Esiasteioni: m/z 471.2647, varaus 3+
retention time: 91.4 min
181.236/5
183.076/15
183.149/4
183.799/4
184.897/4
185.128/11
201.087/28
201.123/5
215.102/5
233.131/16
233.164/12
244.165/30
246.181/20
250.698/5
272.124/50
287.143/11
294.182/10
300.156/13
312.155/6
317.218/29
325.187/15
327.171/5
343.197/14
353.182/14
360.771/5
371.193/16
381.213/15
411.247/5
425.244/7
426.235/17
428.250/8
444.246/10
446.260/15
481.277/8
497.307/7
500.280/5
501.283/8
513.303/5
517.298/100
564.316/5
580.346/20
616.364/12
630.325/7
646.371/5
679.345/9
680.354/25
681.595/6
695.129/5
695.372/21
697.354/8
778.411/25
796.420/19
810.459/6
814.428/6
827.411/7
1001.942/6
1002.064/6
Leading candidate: not identified

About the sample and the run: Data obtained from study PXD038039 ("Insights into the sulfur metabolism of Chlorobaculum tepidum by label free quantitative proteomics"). The sample comes from Chlorobaculum tepidum TLS. Peptides were generated by digestion with trypsin. These are HCD spectra.